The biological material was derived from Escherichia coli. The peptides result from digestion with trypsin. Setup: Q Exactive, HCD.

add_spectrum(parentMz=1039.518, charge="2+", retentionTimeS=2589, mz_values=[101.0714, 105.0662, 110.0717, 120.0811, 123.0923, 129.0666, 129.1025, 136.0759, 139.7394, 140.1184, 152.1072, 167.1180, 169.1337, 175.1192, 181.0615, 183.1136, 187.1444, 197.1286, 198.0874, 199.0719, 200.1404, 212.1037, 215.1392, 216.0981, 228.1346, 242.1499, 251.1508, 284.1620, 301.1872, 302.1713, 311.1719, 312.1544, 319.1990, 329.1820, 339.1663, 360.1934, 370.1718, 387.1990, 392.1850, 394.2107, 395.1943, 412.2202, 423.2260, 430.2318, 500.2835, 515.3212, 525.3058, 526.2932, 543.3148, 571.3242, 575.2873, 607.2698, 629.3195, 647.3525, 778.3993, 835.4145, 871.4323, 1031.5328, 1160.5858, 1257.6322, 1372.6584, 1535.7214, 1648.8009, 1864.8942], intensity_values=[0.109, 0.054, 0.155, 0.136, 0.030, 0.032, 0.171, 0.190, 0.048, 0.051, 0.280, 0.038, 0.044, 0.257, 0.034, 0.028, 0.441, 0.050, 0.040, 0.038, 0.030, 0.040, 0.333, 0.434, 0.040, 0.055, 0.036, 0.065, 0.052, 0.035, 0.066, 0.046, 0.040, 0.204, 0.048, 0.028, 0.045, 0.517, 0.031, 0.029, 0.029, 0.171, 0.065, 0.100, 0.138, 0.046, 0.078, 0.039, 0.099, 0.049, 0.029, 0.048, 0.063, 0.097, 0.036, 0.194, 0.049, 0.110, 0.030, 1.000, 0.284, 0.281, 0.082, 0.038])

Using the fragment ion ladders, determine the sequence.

With m/z 1039.518 and charge 2+, the precursor has a neutral mass of 2077.021 Da.

y series read C-terminus first; origin at water plus a proton (19.018):
y1 175.1192: +156.1014 = R
y3 387.1990: +212.0798 = a gap (could be D + P, in either order)
y4 500.2835: +113.0845 = L/I
y5 647.3525: +147.0690 = F
y6 778.3993: +131.0468 = M
y7 835.4145: +57.0152 = G
y ion 1031.5328: +196.1183 = a gap (could be P + V, in either order)
y ion 1160.5858: +129.0530 = E
y ion 1257.6322: +97.0464 = P
y ion 1372.6584: +115.0262 = D
y ion 1535.7214: +163.0630 = Y
y ion 1648.8009: +113.0795 = L/I
Mass difference, last y ion to MH+: 429.23 = a gap, left open

The b-ion series, read from the N-terminus, with a start of 1.007 (one proton):
b2 215.1392: +214.1319 = a gap (could be L/I + T, in either order)
b3 302.1713: +87.0321 = S
b4 430.2318: +128.0605 = Q
b5 543.3148: +113.0830 = L/I

Sequence with mass gaps: [214.1319]SQLYDPE[196.1183]GMFL[212.0798]R. Any L could be I.

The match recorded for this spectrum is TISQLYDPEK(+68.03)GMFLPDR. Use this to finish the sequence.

214.1319 Da is TI, whose residues add up to 214.132.
196.1183 Da is K(+68.03), whose residues add up to 196.121.
212.0798 Da is PD, whose residues add up to 212.080.
Whole peptide: calculated 2077.019 Da, measured 2077.021.

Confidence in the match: secure
Marked peaks: 101.0714 is imm Q, 120.0811 is imm F, 136.0759 is imm Y, 175.1192 is y1+, 187.1444 is a2+, 197.1286 is b2-H2O+, 198.0874 is internal-SQ-H2O, 215.1392 is b2+, 216.0981 is internal-SQ, 242.1499 is internal-QL, 284.1620 is b3-H2O+, 302.1713 is b3+, 311.1719 is internal-ISQ-H2O, 329.1820 is internal-ISQ, 370.1718 is y3-NH3+, 387.1990 is y3+, 392.1850 is internal-LYD, 412.2202 is b4-H2O+, 423.2260 is internal-PEK(+68.03), 430.2318 is b4+, 500.2835 is y4+, 515.3212 is a5+, 525.3058 is b5-H2O+, 526.2932 is b5-NH3+, 543.3148 is b5+, 629.3195 is y10++, 647.3525 is y5+, 778.3993 is y6+, 835.4145 is y7+, 1031.5328 is y8+, 1160.5858 is y9+, 1257.6322 is y10+, 1372.6584 is y11+, 1535.7214 is y12+, 1648.8009 is y13+